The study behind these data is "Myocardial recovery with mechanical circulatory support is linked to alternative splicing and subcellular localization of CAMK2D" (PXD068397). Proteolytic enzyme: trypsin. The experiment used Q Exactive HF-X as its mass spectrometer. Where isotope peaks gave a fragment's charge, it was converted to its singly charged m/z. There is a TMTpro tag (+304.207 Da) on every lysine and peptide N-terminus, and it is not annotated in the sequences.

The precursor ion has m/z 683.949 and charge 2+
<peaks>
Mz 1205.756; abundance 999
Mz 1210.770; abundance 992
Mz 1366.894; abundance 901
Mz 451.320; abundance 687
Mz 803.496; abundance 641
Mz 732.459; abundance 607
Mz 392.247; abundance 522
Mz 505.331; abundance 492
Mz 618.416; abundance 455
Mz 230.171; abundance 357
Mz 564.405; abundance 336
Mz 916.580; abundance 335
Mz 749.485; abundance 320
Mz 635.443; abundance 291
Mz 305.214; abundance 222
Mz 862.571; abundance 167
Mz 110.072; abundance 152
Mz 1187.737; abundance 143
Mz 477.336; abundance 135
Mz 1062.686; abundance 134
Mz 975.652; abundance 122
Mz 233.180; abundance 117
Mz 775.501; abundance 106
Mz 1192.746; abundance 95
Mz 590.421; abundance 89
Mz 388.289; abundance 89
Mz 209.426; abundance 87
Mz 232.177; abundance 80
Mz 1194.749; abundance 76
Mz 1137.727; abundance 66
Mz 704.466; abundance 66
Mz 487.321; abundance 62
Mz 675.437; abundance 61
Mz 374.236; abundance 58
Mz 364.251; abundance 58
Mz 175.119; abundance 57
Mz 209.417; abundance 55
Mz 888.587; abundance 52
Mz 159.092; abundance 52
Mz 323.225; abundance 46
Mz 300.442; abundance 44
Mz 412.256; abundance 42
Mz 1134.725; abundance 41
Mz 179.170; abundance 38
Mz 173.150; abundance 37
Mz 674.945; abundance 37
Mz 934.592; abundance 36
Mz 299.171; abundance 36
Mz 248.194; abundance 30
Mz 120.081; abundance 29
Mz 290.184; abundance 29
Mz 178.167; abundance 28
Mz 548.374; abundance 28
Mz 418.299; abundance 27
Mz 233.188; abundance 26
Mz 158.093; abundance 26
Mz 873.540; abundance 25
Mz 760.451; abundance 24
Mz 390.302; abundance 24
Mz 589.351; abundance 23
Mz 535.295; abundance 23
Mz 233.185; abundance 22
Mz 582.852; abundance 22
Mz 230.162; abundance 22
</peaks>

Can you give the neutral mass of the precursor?
1365.883 Da, found by subtracting 1.00728 from the m/z and multiplying the difference by 2.

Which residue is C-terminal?
Lysine, written K.

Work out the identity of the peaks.
y1 (451.32), y2 (564.41), y3 (635.44), y4 (749.49), y5 (862.57), y6 (975.65), b1 (392.25), b2 (505.33), b3 (618.42), b4 (732.46), b5 (803.50), b6 (916.58), b2-H2O (487.32), a1 (364.25), a2 (477.34), a3 (590.42), a4 (704.47), a5 (775.50), a6 (888.59), parent-H2O++ (674.95), parent-NH3++ (675.44), parent (1366.89), int(LNA) (299.17), int(LLNA) (412.26), tag ion (305.21)

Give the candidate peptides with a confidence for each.
1. SLLNALK 0.90
2. SIINALK 0.05
The I/L forms fit the peaks equally well.

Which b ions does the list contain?
b1, b2, b3, b4, b5 and b6.

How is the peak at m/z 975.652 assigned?
For m/z 975.652, the assignment is y6: the last 6 residues (LLNALK), charge 1+.

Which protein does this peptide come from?
Titin (TTN, Q8WZ42), residues 15881 to 15887; it is shared, with other genes numbering 1.